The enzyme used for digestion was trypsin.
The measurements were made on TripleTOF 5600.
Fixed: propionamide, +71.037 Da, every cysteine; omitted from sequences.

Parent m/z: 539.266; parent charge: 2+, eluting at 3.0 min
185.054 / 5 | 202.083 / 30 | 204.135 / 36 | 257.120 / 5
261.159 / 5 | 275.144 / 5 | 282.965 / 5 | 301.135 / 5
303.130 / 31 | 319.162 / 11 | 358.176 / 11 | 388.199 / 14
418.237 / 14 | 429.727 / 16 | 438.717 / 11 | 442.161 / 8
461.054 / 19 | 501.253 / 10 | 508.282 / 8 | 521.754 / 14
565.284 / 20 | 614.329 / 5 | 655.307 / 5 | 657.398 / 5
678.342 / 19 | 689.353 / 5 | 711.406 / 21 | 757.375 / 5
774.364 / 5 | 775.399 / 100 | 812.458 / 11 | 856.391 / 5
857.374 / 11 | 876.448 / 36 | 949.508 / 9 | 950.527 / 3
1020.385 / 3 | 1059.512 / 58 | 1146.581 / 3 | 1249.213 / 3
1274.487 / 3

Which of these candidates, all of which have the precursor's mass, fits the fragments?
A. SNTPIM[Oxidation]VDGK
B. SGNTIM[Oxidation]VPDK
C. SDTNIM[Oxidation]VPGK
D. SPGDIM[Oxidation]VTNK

The peptide is SNTPIM[Oxidation]VDGK (A).

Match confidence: 99%
Ions assigned:
* 204.135 = y2
* 319.162 = y3
* 418.237 = y4
* 678.342 = y6
* 775.399 = y7
* 388.199 = y7++
* 876.448 = y8
* 202.083 = b2
* 303.130 = b3
* 711.406 = y7-CH4SO
* 812.458 = y8-CH4SO
* 429.727 = y8-H2O++
* 185.054 = b2-NH3
* 856.391 = b8-H2O
* 857.374 = b8-NH3